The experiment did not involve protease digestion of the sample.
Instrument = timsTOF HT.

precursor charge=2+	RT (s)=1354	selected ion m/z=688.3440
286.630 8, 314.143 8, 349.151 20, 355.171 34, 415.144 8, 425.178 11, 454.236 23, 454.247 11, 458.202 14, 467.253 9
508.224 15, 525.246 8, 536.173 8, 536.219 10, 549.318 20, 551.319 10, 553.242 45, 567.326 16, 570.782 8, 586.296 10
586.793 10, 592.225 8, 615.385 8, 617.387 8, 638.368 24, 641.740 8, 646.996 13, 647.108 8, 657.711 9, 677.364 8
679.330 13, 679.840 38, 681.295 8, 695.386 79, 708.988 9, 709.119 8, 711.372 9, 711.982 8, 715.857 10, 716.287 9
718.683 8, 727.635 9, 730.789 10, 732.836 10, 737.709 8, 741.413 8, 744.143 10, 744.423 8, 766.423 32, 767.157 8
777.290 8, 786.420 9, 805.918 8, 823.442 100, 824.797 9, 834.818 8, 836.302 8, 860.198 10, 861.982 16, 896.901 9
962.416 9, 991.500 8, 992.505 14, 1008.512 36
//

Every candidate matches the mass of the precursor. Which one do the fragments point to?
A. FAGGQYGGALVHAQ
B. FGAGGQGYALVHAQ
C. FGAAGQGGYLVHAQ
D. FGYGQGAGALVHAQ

It is D, FGYGQGAGALVHAQ. Compare the matched b and y ions: 6 for A, 5 for B, 4 for C and 12 for D.

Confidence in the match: confident
Fragment assignments: 355.171 = y3 +HAQ | 454.236 = y4 +V | 567.326 = y5 +L | 638.368 = y6 +A | 695.386 = y7 +G | 766.423 = y8 +A | 823.442 = y9 +G | 1008.512 = y11 +GQ | 586.296 = y12++ +Y | 425.178 = b4 | 553.242 = b5 +Q | 681.295 = b7 +GA | 991.500 = y11-NH3 | 536.219 = b5-NH3 | 570.782 = b12-H2O++ | 525.246 = a5 | 679.330 = parent-H2O++ | 679.840 = parent-NH3++ | 349.151 = internal YGQ | 586.793 = y12++ M+1